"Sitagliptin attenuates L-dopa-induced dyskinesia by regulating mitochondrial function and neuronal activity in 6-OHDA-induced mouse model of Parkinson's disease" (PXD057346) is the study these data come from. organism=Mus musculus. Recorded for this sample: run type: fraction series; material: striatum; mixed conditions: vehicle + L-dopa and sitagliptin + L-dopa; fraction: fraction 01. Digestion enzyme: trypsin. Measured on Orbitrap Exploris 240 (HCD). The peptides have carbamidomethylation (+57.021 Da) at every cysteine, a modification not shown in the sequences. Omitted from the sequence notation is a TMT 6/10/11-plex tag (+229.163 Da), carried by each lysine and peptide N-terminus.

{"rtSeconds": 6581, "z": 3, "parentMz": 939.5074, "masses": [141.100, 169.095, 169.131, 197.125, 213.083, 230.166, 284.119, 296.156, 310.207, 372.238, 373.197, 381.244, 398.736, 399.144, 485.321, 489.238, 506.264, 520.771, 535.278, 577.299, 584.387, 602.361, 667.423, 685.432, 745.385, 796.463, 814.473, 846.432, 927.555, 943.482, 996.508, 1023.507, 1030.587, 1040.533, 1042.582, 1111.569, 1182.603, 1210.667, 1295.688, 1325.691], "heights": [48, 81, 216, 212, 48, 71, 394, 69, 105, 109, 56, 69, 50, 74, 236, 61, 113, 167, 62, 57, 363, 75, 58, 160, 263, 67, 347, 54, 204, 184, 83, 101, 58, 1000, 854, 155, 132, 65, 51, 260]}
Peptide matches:
- AALVTELDPADPVLAAPPTPAAPFSR, 99%
Modified residues: only the fixed ones
Cleavages seen: 18 of 25
Protein: Serine/threonine-protein kinase LMTK1 (Aatk, Q80YE4)
Position in protein: 1302-1327
Precursor neutral mass: 2815.500 Da
Fragment ions: 141.100 = PA-CO internal, 169.095 = PA internal, 169.131 = PV-CO internal, 197.125 = PV internal, 213.083 = DP internal, 230.166 = cleaved tag, 284.119 = DPA internal, 296.156 = PPT internal, 310.207 = PVL internal, 372.238 = b2, 373.197 = y7^2, 381.244 = PVLA internal, 399.144 = DPAD internal, 485.321 = b3, 489.238 = y4-NH3, 506.264 = y4, 520.771 = y10^2, 535.278 = PPTPAA internal, 577.299 = y5, 584.387 = b4, 667.423 = b5-H2O, 685.432 = b5, 745.385 = y7, 796.463 = b6-H2O, 814.473 = b6, 846.432 = y8, 927.555 = b7, 943.482 = y9, 1023.507 = y10-NH3, 1040.533 = y10, 1042.582 = b8, 1111.569 = y11, 1182.603 = y12, 1210.667 = b10, 1295.688 = y13, 1325.691 = b11